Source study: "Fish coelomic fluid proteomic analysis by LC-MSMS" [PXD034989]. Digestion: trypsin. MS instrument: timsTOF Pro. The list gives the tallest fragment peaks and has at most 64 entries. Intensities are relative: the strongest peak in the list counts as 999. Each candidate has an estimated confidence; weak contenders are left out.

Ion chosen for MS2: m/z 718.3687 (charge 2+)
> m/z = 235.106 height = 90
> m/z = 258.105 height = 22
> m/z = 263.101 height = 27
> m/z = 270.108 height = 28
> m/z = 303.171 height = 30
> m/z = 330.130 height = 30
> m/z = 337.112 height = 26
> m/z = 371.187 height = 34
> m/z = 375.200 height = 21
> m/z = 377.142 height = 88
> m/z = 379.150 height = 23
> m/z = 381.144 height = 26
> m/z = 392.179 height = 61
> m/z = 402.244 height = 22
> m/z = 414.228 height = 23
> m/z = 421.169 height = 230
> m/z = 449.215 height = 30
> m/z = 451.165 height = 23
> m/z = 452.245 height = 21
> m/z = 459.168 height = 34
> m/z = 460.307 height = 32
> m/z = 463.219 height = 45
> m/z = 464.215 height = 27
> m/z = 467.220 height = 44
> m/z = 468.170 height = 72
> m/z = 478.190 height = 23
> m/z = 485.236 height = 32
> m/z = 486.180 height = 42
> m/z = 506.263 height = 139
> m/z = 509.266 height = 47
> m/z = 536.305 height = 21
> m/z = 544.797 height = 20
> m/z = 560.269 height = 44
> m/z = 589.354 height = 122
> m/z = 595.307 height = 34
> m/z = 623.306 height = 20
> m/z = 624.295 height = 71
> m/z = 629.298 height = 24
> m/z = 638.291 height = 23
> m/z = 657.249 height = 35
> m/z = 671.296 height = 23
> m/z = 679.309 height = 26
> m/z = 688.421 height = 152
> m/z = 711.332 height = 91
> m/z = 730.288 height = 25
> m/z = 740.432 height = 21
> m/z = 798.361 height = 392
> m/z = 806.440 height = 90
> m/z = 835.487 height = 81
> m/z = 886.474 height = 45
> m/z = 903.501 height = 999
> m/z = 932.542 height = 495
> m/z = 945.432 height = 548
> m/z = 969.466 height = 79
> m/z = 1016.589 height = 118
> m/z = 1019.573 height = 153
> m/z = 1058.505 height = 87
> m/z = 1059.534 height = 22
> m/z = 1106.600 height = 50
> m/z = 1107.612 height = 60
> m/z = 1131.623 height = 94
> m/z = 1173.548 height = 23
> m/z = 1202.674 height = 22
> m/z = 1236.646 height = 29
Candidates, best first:
1. EAESSPFVESLLK [99%]
Error: -1.0 ppm
Observed mass: 1434.723 Da
Residues whose order the peaks leave open: E1-E3, S10-K13
Labelled peaks: 460.307 (y4); 589.354 (y5 +E); 688.421 (y6 +V); 835.487 (y7 +F); 932.542 (y8 +P); 1019.573 (y9 +S); 1106.600 (y10 +S); 330.130 (b3 +EAE); 544.797 (y10-H2O++); 486.180 (b5-H2O); 463.219 (internal FVES); 560.269 (internal PFVES); 1107.612 (y10 13C)
Apparently also in the isolation window: YAADIPYLQNLR, charge 2, m/z 718.88; its peaks: 235.106 (b2); 402.244 (y3); 421.169 (b4); 903.501 (y7); 1016.589 (y8)